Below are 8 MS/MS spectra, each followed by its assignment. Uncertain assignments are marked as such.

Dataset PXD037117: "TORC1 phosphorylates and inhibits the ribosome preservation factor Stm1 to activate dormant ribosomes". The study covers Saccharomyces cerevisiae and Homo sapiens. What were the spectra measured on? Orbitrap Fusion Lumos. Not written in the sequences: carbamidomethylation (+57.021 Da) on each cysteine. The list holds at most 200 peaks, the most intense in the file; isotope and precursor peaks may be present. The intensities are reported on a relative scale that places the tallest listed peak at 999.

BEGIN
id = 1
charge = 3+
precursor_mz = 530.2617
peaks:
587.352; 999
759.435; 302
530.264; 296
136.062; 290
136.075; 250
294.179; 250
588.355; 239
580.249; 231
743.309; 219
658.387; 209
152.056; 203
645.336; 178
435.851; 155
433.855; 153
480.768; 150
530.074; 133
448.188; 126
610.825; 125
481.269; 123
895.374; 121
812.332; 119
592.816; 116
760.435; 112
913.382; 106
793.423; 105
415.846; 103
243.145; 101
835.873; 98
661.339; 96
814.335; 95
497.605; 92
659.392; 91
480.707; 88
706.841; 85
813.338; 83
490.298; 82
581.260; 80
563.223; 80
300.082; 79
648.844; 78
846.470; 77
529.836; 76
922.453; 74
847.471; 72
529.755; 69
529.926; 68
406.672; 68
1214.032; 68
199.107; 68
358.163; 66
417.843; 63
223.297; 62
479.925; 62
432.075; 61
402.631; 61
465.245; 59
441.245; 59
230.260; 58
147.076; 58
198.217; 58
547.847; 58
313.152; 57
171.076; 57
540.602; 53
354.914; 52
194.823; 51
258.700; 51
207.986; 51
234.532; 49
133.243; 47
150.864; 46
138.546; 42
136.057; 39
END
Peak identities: no ion series assigned
Match: unknown
Precursor neutral mass: 1587.763 Da

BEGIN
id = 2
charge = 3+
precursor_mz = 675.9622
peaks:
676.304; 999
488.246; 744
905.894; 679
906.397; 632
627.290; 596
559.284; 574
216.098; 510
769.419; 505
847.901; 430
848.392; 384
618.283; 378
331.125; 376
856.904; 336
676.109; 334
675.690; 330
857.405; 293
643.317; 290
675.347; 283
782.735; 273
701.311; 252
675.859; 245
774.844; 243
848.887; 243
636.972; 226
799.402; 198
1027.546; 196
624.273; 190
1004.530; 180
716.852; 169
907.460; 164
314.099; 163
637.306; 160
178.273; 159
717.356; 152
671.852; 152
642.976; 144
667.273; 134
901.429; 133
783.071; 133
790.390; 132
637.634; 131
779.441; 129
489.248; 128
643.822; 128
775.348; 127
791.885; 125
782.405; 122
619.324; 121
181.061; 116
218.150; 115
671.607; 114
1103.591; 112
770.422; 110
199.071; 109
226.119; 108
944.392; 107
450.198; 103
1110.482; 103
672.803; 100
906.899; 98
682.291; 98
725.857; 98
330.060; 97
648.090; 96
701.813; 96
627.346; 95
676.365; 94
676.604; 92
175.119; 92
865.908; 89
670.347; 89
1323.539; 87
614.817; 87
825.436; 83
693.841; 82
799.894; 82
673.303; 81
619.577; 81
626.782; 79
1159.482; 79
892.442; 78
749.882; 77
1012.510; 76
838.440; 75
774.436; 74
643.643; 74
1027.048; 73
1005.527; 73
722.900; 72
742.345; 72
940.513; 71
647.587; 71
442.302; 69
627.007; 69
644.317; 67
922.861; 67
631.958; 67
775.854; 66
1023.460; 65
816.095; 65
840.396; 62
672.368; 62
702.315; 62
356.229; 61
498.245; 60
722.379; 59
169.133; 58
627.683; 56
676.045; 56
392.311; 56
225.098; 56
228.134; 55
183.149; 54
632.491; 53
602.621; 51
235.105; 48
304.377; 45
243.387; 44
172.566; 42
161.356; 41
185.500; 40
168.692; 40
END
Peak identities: 175.12 [y1 +R], 488.25 [y4 +PSE], 559.28 [y5 +A], 672.37 [y6 +I], 769.42 [y7 +P], 1023.46 [y9 +SS(+79.97)], 1110.48 [y10 +S], 624.27 [y11++ +H], 672.80 [y12++ +P], 701.31 [y13++ +G], 774.84 [y14++ +F], 905.89 [y16++ +DF], 216.10 [b2 +SQ], 331.13 [b3 +D], 838.44 [y8-H3PO4], 1012.51 [y10-H3PO4], 725.86 [y14-H3PO4++], 856.90 [y16-H3PO4++], 199.07 [b2-NH3], 314.10 [b3-NH3], 1159.48 [b11-H3PO4], 225.10 [HS internal], 489.25 [y4 13C], 673.30 [y12++ 13C], 701.81 [y13++ 13C], 702.32 [y13++ 13C2], 770.42 [y7 13C], 775.35 [y14++ 13C], 775.85 [y14++ 13C2], 857.41 [y16-H3PO4++ 13C], 906.40 [y16++ 13C], 906.90 [y16++ 13C2]
Match: SQDFFGPHSSS(+79.97)PIAPSER [good]; alternatively SQDFFGPHSS(+79.97)SPIAPSER [speculative]
Theoretical neutral mass: 2024.8629 Da
Precursor neutral mass: 2024.865 Da

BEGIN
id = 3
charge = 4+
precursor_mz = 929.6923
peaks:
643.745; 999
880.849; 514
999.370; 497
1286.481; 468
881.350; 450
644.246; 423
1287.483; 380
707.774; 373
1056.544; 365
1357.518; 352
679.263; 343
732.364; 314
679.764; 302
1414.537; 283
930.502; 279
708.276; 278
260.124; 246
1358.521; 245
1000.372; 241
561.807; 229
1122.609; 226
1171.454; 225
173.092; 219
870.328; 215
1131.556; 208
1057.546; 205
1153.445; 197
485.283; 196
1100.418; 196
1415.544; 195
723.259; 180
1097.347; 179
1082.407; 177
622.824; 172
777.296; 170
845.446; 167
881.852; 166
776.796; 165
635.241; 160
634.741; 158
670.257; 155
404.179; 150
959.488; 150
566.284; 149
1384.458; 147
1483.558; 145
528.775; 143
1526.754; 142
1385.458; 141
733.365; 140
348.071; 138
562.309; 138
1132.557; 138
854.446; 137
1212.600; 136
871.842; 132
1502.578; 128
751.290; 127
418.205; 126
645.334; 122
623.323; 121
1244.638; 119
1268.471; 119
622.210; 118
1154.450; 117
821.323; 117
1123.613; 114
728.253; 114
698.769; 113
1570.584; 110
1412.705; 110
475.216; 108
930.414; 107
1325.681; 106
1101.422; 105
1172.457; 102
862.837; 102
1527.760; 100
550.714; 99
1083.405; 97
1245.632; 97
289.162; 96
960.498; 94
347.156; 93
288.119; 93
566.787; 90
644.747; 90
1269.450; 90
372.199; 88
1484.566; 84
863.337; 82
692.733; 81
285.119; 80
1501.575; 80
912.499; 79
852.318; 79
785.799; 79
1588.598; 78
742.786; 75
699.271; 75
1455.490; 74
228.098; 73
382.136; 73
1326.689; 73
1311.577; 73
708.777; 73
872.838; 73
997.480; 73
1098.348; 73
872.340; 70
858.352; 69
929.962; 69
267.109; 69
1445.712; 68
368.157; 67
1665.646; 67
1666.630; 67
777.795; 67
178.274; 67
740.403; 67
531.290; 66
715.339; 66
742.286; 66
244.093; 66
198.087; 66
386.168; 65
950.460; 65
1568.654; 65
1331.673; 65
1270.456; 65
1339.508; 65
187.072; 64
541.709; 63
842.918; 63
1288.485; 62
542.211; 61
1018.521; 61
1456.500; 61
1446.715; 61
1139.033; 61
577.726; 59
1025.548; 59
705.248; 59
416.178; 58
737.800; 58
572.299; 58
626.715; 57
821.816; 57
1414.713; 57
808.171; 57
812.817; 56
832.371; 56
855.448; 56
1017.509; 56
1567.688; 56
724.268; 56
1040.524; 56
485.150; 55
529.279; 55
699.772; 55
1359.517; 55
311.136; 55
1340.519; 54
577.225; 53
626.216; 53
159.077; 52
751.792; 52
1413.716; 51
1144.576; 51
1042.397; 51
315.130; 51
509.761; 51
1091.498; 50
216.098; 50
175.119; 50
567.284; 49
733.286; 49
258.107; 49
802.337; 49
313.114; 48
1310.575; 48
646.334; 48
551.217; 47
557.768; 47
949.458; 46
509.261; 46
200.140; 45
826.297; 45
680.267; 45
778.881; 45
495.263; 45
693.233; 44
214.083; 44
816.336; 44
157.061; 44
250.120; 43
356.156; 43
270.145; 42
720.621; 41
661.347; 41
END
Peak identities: 175.12 [y1 +R], 289.16 [y2 +N], 418.21 [y3 +E], 531.29 [y4 +L], 645.33 [y5 +N], 732.36 [y6 +S], 845.45 [y7 +L], 959.49 [y8 +N], 1056.54 [y9 +P], 528.78 [y9++], 1310.58 [y11 +SS(+79.97)], 216.10 [b2 +TN], 372.20 [b3 +R], 485.28 [b4 +I], 740.40 [b7 +PSA], 854.45 [b8 +N], 1017.51 [b9 +Y], 509.26 [b9++], 1131.56 [b10 +N], 566.28 [b10++], 1244.64 [b11 +I], 622.82 [b11++], 1331.67 [b12 +S], 1445.71 [b13 +N], 715.34 [y6-NH3], 1212.60 [y11-H3PO4], 1325.68 [y12-H3PO4], 1412.71 [y13-H3PO4], 1526.75 [y14-H3PO4], 198.09 [b2-H2O], 557.77 [b10-NH3++], 778.88 [b14-NH3++], 509.76 [b9++ 13C], 529.28 [y9++ 13C], 566.79 [b10++ 13C], 567.28 [b10++ 13C2], 623.32 [b11++ 13C], 646.33 [y5 13C], 733.37 [y6 13C], 855.45 [b8 13C], 960.50 [y8 13C], 1018.52 [b9 13C], 1057.55 [y9 13C], 1132.56 [b10 13C], 1245.63 [b11 13C], 1311.58 [y11 13C], 1326.69 [y12-H3PO4 13C], 1413.72 [y13-H3PO4 13C], 1414.71 [y13-H3PO4 13C2], 1446.72 [b13 13C], 1527.76 [y14-H3PO4 13C]
Match: TNRIPSANYNISNQQSGFVNSISS(+79.97)PNLSNLENR [fair]; alternatively TNRIPSANYNISNQQSGFVNSIS(+79.97)SPNLSNLENR [speculative]
Precursor neutral mass: 3714.740 Da

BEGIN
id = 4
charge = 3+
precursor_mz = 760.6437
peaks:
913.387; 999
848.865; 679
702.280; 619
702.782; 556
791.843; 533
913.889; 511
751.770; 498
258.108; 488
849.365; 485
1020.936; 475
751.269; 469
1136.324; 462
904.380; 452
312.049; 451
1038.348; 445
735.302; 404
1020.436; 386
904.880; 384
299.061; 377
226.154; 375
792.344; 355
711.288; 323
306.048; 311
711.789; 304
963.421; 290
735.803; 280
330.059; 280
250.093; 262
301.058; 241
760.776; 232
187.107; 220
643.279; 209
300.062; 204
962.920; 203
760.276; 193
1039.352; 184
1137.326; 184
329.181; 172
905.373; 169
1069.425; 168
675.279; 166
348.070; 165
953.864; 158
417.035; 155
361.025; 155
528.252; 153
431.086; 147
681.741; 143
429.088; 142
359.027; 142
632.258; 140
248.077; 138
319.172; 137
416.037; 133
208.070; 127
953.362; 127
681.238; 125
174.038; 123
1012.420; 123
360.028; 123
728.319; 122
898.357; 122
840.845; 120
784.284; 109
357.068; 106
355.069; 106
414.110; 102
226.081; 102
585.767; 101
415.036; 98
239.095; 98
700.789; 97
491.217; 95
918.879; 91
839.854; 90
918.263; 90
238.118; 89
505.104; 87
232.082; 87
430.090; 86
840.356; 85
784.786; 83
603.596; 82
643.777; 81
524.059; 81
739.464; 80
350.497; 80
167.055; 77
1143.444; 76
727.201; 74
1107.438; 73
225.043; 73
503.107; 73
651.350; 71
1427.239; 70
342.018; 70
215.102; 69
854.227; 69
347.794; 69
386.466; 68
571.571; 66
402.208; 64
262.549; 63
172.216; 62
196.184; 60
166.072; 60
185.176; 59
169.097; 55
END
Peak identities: 528.25 [y8++], 585.77 [y9++ +D], 643.28 [y10++ +D], 700.79 [y11++ +D], 784.28 [y12++ +S(+79.97)], 840.85 [y13++ +L], 1069.43 [y17++], 258.11 [b3 +AAD], 735.30 [y12-H3PO4++], 791.84 [y13-H3PO4++], 848.87 [y14-H3PO4++], 913.39 [y15-H3PO4++], 953.36 [y15-H2O++], 962.92 [y16-H3PO4++], 1020.44 [y17-H3PO4++], 1012.42 [b10-H3PO4], 643.78 [y10++ 13C], 735.80 [y12-H3PO4++ 13C], 784.79 [y12++ 13C], 792.34 [y13-H3PO4++ 13C], 849.37 [y14-H3PO4++ 13C], 913.89 [y15-H3PO4++ 13C], 953.86 [y15-H2O++ 13C], 963.42 [y16-H3PO4++ 13C], 1020.94 [y17-H3PO4++ 13C]
Match: AADVENLS(+79.97)DDDEHRQNESR [firm]
Theoretical neutral mass: 2278.9088 Da
Precursor neutral mass: 2278.909 Da

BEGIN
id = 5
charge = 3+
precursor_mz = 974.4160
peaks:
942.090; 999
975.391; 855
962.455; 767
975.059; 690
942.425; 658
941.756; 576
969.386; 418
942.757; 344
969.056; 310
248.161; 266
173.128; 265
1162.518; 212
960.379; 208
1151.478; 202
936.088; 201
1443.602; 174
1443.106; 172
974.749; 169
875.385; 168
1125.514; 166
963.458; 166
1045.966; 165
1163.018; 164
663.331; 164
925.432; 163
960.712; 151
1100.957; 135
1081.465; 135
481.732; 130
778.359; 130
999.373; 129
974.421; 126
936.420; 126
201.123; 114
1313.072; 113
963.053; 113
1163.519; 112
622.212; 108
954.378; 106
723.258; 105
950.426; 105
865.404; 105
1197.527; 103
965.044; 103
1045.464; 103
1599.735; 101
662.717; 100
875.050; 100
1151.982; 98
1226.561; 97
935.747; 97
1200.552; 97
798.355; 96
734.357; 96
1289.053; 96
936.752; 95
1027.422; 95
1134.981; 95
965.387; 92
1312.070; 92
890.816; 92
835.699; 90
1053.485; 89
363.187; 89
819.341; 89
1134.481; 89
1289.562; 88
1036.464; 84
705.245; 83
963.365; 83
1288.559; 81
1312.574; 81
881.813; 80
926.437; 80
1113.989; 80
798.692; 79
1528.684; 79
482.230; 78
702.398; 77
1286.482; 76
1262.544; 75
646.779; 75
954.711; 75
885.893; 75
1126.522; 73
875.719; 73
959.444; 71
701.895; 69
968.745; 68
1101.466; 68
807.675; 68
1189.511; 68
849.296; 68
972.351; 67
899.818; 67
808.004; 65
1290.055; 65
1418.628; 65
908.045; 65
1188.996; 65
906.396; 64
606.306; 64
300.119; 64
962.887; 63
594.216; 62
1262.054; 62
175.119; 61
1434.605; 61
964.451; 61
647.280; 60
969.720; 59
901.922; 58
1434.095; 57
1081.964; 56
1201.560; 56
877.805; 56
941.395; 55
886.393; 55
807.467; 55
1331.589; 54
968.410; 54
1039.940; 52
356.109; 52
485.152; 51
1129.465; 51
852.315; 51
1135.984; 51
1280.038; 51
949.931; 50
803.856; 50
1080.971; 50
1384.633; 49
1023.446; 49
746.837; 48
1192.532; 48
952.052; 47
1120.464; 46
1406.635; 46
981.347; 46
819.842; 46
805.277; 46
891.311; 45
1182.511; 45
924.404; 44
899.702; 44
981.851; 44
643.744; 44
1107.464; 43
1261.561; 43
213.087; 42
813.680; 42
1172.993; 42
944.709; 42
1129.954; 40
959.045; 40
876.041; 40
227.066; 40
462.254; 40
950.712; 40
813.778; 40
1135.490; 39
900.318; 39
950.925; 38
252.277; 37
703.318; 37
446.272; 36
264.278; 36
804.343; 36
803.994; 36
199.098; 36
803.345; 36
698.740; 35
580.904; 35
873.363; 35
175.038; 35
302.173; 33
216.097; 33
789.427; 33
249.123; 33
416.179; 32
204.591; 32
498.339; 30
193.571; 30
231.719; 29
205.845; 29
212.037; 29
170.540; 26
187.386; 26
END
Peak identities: 248.16 [y2 +TK], 363.19 [y3 +D], 462.25 [y4 +V], 663.33 [y6 +SN], 778.36 [y7 +D], 925.43 [y8 +F], 1053.49 [y9 +Q], 1200.55 [y10 +F], 1331.59 [y11 +M], 1418.63 [y12 +S], 901.92 [y15++ +RDI], 959.44 [y16++ +D], 1045.46 [y18++ +GD], 1113.99 [y19++ +H], 1162.52 [y20++ +P], 201.12 [b2 +SL], 302.17 [b3 +T], 1280.04 [b22++], 1036.46 [y9-NH3], 950.43 [y16-H2O++], 1312.07 [y23-H3PO4++], 906.40 [b9-H3PO4], 646.78 [b12-H3PO4++], 703.32 [b13-H3PO4++], 746.84 [b14-H3PO4++], 885.89 [b16-H3PO4++], 1023.45 [b18-H3PO4++], 1080.97 [b19-H3PO4++], 1288.56 [b23-H3PO4++], 173.13 [a2], 941.76 [parent-H3PO4+++], 968.41 [parent-H2O+++], 974.42 [parent+++], 416.18 [DSNV internal], 647.28 [b12-H3PO4++ 13C], 886.39 [b16-H3PO4++ 13C], 926.44 [y8 13C], 942.09 [parent-H3PO4+++ 13C], 942.43 [parent-H3PO4+++ 13C2], 942.76 [parent-H3PO4+++ 13C3], 950.93 [y16-H2O++ 13C], 968.75 [parent-H2O+++ 13C], 974.75 [parent+++ 13C], 1045.97 [y18++ 13C], 1163.02 [y20++ 13C], 1163.52 [y20++ 13C2], 1201.56 [y10 13C], 1289.05 [b23-H3PO4++ 13C], 1289.56 [b23-H3PO4++ 13C2], 1290.06 [b23-H3PO4++ 13C3], 1312.57 [y23-H3PO4++ 13C], 1313.07 [y23-H3PO4++ 13C2]
Match: SLTES(+79.97)PHGDDRDISMFQFDSNVDTK [fair]; alternatively SLT(+79.97)ESPHGDDRDISMFQFDSNVDTK [speculative]
Precursor neutral mass: 2920.226 Da

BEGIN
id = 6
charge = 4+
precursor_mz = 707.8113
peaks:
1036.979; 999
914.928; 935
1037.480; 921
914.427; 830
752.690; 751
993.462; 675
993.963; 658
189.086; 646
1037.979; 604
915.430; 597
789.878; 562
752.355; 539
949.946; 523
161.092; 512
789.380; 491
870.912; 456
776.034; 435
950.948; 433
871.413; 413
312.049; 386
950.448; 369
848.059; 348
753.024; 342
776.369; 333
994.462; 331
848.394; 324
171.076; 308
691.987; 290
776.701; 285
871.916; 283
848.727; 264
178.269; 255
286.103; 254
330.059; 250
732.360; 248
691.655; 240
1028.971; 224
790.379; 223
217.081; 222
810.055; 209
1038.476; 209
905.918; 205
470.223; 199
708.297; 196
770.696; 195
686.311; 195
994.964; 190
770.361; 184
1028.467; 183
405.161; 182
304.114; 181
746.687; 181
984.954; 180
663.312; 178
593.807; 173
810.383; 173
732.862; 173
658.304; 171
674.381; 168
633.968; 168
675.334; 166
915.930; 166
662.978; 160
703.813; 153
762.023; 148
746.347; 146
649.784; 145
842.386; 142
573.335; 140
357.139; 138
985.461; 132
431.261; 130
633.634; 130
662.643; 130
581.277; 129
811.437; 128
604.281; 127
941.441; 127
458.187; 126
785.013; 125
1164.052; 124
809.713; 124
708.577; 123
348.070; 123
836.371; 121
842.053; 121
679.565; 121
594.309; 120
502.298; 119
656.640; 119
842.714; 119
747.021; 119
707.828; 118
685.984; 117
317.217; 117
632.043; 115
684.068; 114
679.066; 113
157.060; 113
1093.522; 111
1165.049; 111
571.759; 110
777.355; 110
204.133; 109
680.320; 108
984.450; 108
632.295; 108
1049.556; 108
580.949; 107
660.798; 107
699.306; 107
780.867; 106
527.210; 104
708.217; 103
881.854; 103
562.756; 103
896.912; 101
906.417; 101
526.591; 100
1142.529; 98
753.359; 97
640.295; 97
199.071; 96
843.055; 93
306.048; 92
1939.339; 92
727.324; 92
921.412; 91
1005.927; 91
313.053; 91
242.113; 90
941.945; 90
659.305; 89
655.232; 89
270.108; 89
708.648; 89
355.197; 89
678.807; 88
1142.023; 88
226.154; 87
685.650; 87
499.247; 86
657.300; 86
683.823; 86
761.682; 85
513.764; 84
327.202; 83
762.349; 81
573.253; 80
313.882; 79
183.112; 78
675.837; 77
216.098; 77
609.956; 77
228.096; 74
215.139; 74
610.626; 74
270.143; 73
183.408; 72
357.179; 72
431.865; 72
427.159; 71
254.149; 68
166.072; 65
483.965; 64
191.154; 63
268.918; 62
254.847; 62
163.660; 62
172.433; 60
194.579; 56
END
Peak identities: 204.13 [y2 +GK], 317.22 [y3 +L], 431.26 [y4 +N], 502.30 [y5 +A], 573.34 [y6 +A], 674.38 [y7 +T], 811.44 [y8 +H], 1049.56 [y10 +TH], 593.81 [y11++ +H], 675.33 [y12++ +Y], 732.36 [y13++ +N], 789.38 [y14++ +N], 526.59 [y14+++], 870.91 [y15++ +Y], 580.95 [y15+++], 914.43 [y16++ +S], 609.96 [y16+++], 949.95 [y17++ +A], 633.63 [y17+++], 993.46 [y18++ +S], 662.64 [y18+++], 1036.98 [y19++ +S], 691.66 [y19+++], 1093.52 [y20++ +L], 785.01 [y21+++ +S(+79.97)], 632.04 [y23++++ +TA], 660.80 [y24++++ +D], 189.09 [b2 +ST], 304.11 [b3 +D], 405.16 [b4 +T], 780.87 [y14-NH3++], 905.92 [y16-NH3++], 941.44 [y17-NH3++], 984.45 [y18-H2O++], 984.95 [y18-NH3++], 1028.47 [y19-NH3++], 171.08 [b2-H2O], 286.10 [b3-H2O], 458.19 [b5-H2O], 658.30 [b7-H3PO4], 161.09 [a2], 199.07 [TD-H2O internal], 217.08 [TD internal], 581.28 [y15+++ 13C], 594.31 [y11++ 13C], 632.30 [y23++++ 13C], 633.97 [y17+++ 13C], 659.31 [b7-H3PO4 13C], 662.98 [y18+++ 13C], 663.31 [y18+++ 13C2], 675.84 [y12++ 13C], 691.99 [y19+++ 13C], 732.86 [y13++ 13C], 789.88 [y14++ 13C], 790.38 [y14++ 13C2], 871.41 [y15++ 13C], 871.92 [y15++ 13C2], 906.42 [y16-NH3++ 13C], 914.93 [y16++ 13C], 915.43 [y16++ 13C2], 915.93 [y16++ 13C3], 941.95 [y17-NH3++ 13C], 950.45 [y17++ 13C], 950.95 [y17++ 13C2], 985.46 [y18-NH3++ 13C], 993.96 [y18++ 13C], 994.46 [y18++ 13C2], 994.96 [y18++ 13C3], 1028.97 [y19-NH3++ 13C], 1037.48 [y19++ 13C], 1037.98 [y19++ 13C2], 1038.48 [y19++ 13C3]
Match: STDTAS(+79.97)LSSASYNNYHTHHTAANLGK [good]; alternatively STDT(+79.97)ASLSSASYNNYHTHHTAANLGK [speculative]
Theoretical neutral mass: 2827.2199 Da
Precursor neutral mass: 2827.216 Da

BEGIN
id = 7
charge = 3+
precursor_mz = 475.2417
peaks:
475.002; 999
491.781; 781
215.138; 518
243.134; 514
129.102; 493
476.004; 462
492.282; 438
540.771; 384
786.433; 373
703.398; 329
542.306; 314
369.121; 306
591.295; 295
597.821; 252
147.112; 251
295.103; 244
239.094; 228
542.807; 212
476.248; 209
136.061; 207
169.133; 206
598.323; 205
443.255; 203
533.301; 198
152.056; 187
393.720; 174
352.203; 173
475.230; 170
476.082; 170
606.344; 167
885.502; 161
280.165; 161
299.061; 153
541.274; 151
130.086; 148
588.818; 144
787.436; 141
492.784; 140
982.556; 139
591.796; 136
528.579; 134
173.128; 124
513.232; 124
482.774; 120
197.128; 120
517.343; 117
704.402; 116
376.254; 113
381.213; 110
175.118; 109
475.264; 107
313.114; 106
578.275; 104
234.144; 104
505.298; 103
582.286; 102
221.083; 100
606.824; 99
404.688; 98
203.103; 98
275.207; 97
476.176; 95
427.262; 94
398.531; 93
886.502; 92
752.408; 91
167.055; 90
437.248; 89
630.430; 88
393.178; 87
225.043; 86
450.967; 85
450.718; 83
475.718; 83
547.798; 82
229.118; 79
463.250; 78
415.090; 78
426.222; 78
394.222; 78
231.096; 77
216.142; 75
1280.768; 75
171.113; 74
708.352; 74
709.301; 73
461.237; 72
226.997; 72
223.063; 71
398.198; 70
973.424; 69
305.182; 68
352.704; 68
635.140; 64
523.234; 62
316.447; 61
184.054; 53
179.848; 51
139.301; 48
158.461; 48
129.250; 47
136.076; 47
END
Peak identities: 147.11 [y1 +K], 275.21 [y2 +K], 376.25 [y3 +T], 505.30 [y4 +E], 606.34 [y5 +T], 703.40 [y6 +P], 352.20 [y6++], 540.77 [y9++ +PVT(+79.97)], 591.30 [y10++ +T], 243.13 [b2 +IE], 129.10 [y1-H2O], 130.09 [y1-NH3], 786.43 [y7-H3PO4], 393.72 [y7-H3PO4++], 885.50 [y8-H3PO4], 443.26 [y8-H3PO4++], 982.56 [y9-H3PO4], 491.78 [y9-H3PO4++], 542.31 [y10-H3PO4++], 582.29 [y10-H2O++], 606.82 [y11-H3PO4++], 215.14 [a2], 169.13 [PV-CO internal], 197.13 [PV internal], 203.10 [ET-CO internal], 231.10 [ET internal], 216.14 [a2 13C], 352.70 [y6++ 13C], 394.22 [y7-H3PO4++ 13C], 492.28 [y9-H3PO4++ 13C], 492.78 [y9-H3PO4++ 13C2], 541.27 [y9++ 13C], 542.81 [y10-H3PO4++ 13C], 591.80 [y10++ 13C], 704.40 [y6 13C], 787.44 [y7-H3PO4 13C], 886.50 [y8-H3PO4 13C]
Match: IETPVT(+79.97)PTETKK [firm]
Theoretical neutral mass: 1422.7007 Da
Precursor neutral mass: 1422.703 Da

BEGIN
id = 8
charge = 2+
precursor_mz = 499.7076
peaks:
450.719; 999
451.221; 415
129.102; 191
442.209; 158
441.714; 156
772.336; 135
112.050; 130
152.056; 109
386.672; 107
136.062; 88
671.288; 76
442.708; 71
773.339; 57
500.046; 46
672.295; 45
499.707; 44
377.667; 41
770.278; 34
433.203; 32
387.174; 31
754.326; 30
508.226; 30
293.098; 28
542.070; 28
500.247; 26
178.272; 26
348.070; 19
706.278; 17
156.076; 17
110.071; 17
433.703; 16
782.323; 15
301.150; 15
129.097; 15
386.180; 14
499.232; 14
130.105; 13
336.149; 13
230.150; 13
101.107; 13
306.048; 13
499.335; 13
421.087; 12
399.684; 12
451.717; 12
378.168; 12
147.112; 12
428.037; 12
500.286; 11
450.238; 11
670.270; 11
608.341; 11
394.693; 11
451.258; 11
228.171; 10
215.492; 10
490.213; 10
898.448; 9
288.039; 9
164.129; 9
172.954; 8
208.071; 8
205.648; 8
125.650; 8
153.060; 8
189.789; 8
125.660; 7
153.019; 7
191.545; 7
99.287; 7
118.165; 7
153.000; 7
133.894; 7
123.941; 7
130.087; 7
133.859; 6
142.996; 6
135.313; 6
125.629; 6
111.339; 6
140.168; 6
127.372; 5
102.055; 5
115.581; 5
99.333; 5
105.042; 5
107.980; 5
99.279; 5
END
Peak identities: no ion series assigned
Match: not identified
Precursor neutral mass: 997.401 Da